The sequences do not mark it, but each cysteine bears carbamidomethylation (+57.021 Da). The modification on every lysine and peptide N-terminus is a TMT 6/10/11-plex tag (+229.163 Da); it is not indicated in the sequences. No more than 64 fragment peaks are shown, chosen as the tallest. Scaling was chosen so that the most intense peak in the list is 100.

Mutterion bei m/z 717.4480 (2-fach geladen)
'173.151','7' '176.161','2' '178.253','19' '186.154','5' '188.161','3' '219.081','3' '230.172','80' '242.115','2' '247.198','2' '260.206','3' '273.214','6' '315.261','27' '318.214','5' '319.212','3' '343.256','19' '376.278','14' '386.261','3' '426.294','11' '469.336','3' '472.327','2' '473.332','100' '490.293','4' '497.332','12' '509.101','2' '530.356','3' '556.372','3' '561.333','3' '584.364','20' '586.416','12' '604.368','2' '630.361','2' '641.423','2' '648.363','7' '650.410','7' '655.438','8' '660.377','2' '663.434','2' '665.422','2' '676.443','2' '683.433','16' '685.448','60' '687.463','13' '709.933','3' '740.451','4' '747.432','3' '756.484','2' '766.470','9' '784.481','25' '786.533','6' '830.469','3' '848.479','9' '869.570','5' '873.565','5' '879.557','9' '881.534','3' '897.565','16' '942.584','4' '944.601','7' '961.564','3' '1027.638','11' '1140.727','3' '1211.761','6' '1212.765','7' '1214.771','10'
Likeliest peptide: LM[Oxidation]ASVTLPK
Conf.: 0.99
Other contenders: none found
Modifications: oxidation on M2
Chemical formula: C59[13C]8H118N12[15N]2O17S
Theoretical neutral mass: 1432.8729 Da
Explained intensity: 74%
Backbone bonds with an ion: 8 of 8
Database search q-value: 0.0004
From protein: Superfamily I DNA/RNA helicase (Dhaf_0634, B8FV53)
Protein positions: 1434-1442
Measured neutral mass: 1432.881 Da
What each peak is: y1 = 376.278 | y2 = 473.332 | y3 = 586.416 | y4 = 687.463 | y5 = 786.533 | y6 = 873.565 | y7 = 944.601 | b1 = 343.256 | b2 = 490.293 | b3 = 561.333 | b4 = 648.363 | b5 = 747.432 | b6 = 848.479 | b7 = 961.564 | y8-CH4SO = 1027.638 | b2-CH4SO = 426.294 | b3-CH4SO = 497.332 | b4-CH4SO = 584.364 | b5-CH4SO = 683.433 | b6-CH4SO = 784.481 | b6-H2O = 830.469 | b7-CH4SO = 897.565 | a1 = 315.261 | precursor-CH4SO++ = 685.448 | tag ion = 230.172

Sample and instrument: Material from Desulfitobacterium hafniense DCB-2 was analysed. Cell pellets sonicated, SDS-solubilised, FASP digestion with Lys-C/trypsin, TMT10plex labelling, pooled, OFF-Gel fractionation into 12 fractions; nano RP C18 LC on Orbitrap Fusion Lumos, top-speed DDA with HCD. Conditions of this sample: strain: DCB-2; material: cells; extract: OFF-Gel peptide fraction; fraction: 12. Digested with trypsin. Peptides were fragmented with HCD and the spectra were recorded on Orbitrap Fusion Lumos.